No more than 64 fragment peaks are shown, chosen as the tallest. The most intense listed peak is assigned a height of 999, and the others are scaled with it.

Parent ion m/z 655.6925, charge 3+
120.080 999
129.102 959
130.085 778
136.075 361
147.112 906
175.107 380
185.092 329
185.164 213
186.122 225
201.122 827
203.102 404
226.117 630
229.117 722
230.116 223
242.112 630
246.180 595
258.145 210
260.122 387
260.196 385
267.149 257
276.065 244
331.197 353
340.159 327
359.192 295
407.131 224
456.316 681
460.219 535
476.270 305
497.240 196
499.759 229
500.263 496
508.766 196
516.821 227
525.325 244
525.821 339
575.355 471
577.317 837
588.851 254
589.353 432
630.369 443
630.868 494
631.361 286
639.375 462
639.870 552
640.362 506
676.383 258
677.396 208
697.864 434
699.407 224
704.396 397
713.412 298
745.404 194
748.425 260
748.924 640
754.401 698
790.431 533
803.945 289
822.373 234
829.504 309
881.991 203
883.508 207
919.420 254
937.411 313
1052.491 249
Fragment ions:
129.10  y(1)-H2O
130.09  y(1)-NH3
147.11  y(1)
175.11  a(2)
185.09  b(2)-H2O
203.10  b(2)
242.11  b(3)-H2O
246.18  y(2)
258.15  internal TGV
260.12  b(3)
331.20  a(4)
359.19  b(4)
456.32  y(4)
640.36  y(13)²⁺
697.86  y(14)²⁺
745.40  y(15)-H2O²⁺
754.40  y(15)²⁺
803.95  y(16)²⁺
881.99  y(18)²⁺
Peptide matches:
* TTGVVLDSGDGVTHAVPIVK	0.90
Mods: none; Theoretical neutral mass: 1964.0579 Da; Precursor mass error: -1.1 ppm; Bond coverage: 9 of 19; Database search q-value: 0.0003; Protein match: Actin (arp-1, Q9NA98); Protein positions: 152-171; Organism: Caenorhabditis elegans; Residues whose order the peaks leave open: S8-V16, P17-I18

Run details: Organism: Caenorhabditis elegans. Conditions of this sample: material: embryos; treatment: heat stress (26 °C); extract: GFP-Trap immunoprecipitation. Protein cleavage by trypsin. Fragmentation by HCD; spectra measured on Orbitrap Exploris 480.